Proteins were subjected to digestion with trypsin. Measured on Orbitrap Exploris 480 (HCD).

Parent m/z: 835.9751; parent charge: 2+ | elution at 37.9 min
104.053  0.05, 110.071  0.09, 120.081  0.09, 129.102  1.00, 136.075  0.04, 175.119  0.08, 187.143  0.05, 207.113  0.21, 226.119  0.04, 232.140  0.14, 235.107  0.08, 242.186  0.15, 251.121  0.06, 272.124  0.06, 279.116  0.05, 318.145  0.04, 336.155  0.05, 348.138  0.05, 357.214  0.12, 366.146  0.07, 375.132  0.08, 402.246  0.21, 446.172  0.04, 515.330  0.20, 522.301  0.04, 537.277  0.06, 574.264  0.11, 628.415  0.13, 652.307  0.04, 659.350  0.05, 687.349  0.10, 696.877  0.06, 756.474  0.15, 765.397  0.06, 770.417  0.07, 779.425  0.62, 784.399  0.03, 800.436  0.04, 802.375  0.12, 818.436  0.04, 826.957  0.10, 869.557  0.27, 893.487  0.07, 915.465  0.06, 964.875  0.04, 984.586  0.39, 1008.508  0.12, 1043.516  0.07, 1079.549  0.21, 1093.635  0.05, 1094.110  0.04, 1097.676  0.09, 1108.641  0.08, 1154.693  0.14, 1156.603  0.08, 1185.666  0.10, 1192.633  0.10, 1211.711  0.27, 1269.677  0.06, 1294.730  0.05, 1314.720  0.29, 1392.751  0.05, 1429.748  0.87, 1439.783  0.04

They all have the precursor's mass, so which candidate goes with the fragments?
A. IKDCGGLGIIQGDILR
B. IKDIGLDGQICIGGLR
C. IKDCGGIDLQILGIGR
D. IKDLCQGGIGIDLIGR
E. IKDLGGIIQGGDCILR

The peptide is IKDCGGIDLQILGIGR (C). A count of matched b and y ions gives 12 for A, 10 for B, 24 for C, 8 for D and 6 for E.

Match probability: 0.90
Assigned peaks:
y1: 175.119
y2: 232.140
b2: 242.186
b3: 357.214
y4: 402.246
y5: 515.330
b6: 574.264
y6: 628.415
a7: 659.350
b7: 687.349
y7: 756.474
y15-H2O²⁺: 770.417
y15²⁺: 779.425
b8: 802.375
p-H2O²⁺: 826.957
y8: 869.557
b9: 915.465
y9: 984.586
b10: 1043.516
y10: 1097.676
y11: 1154.693
b11: 1156.603
y12: 1211.711
b12: 1269.677
y13: 1314.720
y14: 1429.748
b14: 1439.783
Probable co-eluting peptide: MFSLLADKLDNTFR, 2+, precursor 835.93. Ions: b2 279.116, b3 366.146, y4 537.277, y5 652.307, y7 893.487, y8 1008.508, y9 1079.549, y10 1192.633, y12 1392.751